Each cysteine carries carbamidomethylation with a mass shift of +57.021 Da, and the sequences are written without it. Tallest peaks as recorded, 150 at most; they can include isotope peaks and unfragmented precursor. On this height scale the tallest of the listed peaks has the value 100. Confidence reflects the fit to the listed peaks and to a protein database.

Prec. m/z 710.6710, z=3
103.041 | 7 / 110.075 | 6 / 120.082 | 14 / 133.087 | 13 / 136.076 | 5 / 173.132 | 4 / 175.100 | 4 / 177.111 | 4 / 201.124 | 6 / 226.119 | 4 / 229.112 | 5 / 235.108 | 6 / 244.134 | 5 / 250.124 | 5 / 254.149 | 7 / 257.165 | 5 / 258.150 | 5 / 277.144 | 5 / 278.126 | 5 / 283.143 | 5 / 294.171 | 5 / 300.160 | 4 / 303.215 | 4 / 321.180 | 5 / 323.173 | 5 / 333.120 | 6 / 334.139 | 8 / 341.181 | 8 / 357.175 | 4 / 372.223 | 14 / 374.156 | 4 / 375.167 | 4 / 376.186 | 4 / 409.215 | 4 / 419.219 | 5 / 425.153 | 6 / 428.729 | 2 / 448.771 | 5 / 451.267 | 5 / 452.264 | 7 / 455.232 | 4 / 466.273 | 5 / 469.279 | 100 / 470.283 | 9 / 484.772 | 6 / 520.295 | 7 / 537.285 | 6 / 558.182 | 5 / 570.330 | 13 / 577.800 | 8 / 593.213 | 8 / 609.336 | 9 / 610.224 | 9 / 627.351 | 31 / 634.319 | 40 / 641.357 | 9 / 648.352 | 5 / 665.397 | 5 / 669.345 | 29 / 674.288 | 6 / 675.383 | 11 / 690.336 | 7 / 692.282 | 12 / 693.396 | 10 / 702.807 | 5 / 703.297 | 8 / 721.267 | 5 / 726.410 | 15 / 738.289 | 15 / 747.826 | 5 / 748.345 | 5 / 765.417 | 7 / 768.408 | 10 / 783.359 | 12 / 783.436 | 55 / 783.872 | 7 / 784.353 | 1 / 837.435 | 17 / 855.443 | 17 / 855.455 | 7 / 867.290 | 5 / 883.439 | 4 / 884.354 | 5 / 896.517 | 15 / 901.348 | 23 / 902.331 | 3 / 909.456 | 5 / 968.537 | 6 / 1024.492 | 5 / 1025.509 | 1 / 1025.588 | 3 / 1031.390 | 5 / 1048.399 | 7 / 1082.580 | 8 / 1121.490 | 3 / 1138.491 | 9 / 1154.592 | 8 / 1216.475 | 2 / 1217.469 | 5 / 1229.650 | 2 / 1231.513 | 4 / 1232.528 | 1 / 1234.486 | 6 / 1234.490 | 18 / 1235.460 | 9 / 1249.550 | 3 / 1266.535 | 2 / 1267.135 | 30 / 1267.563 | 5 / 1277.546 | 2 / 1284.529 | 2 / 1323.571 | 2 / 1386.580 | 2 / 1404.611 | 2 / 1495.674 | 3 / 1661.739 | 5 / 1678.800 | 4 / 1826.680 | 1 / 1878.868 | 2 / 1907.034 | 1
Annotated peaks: y3 +PQK (372.22); y4 +P (469.28); y5 +T (570.33); y6 +G (627.35); y7 +V (726.41); y8 +G (783.44); y9 +I (896.52); y9++ (448.77); y11 +GE (1082.58); y12 +F (1229.65); b3 +NYM[+15.9949] (425.15); b5 +NA (610.22); b6 +Q (738.29); b7 +Y (901.35); b8 +F (1048.40); b10 +GE (1234.49); b12 +IG (1404.61); b15 +VGT (1661.74); y2-NH3 (258.15); y4-H2O (451.27); y6-H2O (609.34); y8-H2O (765.42); b5-NH3 (593.21); b6-CH4SO (674.29); b6-NH3 (721.27); b8-NH3 (1031.39); b10-H2O (1216.48); b10-NH3 (1217.47); b12-H2O (1386.58); PQ internal (226.12); PPQ internal (323.17); FGE internal (334.14); GEIG internal (357.18); F immonium (120.08); Y immonium (136.08); y4 13C (470.28)
First choice: NYM[+15.9949]NAQYFGEIGVGTPPQK 0.99
PTMs: oxidation on M3 | Elemental formula: C95H140N24O30S | Calculated mass: 2128.9888 Da | Precursor mass error: +1.1 ppm | Matched intensity: 44% | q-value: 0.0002 | Neutral mass: 2128.991 Da | Order taken from the database: N1-M3, N4-A5, G9-E10, P17-K19

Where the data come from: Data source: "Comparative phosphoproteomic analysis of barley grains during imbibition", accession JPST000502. Conditions of this sample: organism: Hordeum vulgare; strain: Golden Promise; material: embryo; extract: phosphopeptide enrichment (HAMMOC, titania). The protease here was trypsin. Spectrometer: TripleTOF 5600.